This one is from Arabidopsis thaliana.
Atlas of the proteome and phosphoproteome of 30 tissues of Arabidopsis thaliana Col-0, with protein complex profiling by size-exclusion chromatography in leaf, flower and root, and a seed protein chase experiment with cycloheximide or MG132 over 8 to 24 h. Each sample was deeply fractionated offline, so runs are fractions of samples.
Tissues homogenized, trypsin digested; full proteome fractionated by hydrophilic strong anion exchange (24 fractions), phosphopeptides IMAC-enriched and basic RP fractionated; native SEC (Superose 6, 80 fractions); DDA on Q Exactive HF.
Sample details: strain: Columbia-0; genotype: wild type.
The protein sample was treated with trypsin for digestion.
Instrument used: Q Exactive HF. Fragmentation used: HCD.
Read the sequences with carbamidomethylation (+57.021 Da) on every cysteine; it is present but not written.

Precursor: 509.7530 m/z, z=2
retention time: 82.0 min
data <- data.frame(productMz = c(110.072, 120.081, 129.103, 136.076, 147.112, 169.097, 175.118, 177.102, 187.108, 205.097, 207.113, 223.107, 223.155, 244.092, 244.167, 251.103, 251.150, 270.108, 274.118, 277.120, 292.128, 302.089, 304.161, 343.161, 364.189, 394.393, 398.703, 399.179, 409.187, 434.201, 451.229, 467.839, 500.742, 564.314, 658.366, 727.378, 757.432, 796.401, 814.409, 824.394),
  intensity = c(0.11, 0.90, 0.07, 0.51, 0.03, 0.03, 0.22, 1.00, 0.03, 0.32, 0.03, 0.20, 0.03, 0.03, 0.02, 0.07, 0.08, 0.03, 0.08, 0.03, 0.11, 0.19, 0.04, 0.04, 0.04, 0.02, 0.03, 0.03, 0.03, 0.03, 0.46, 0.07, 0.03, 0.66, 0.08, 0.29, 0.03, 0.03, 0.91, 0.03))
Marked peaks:
* 175.118 = y1+ +R
* 304.161 = y2+ +E
* 451.229 = y3+ +F
* 564.314 = y4+ +L
* 727.378 = y5+ +Y
* 364.189 = y5++
* 814.409 = y6+ +S
* 205.097 = b2+ +GF
* 292.128 = b3+ +S
* 434.201 = y3-NH3+
* 796.401 = y6-H2O+
* 398.703 = y6-H2O++
* 274.118 = b3-H2O+
* 177.102 = a2+
* 500.742 = precursor-H2O++
* 223.107 = SY-CO internal
* 251.103 = SY internal
* 277.120 = FE internal
* 120.081 = Imm-F
* 136.076 = Imm-Y
Peptide: GFSYLFER
Conf.: confident
Molecular formula: C49H67N11O13; Calculated monoisotopic mass: 1017.4920 Da; Error: -0.5 ppm; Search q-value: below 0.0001; Observed mass: 1017.491 Da; Stretches of unproven order: G1-F2